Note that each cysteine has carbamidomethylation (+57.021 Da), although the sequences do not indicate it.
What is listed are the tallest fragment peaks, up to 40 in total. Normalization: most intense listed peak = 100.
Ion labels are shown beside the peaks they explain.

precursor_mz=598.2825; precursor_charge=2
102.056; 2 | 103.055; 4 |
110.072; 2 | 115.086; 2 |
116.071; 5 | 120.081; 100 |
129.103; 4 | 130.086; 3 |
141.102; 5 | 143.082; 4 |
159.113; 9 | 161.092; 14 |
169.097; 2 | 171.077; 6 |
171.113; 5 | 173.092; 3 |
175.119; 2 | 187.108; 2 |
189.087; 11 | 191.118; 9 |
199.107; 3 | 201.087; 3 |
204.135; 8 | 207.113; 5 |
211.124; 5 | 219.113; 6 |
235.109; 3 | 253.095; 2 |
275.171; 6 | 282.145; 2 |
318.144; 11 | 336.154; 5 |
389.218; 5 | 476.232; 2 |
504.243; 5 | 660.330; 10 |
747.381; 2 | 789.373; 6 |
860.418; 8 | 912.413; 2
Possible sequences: no reliable match
Measured neutral mass: 1194.550 Da

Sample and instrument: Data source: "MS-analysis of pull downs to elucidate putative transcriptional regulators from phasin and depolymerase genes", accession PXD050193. The sample derives from Cupriavidus necator H16. Recorded for this sample: strain: Re2058/pCB113 (derived from H16); material: promoter pull-down eluate from crude protein extract; medium: mineral salts medium with canola oil and urea; treatment: promoter DNA pull-down. Peptides were generated by digestion with trypsin. Acquisition was done on Q Exactive HF. Peaks come from MaxQuant's processed lists, in which most multiply charged fragments are given as 1+.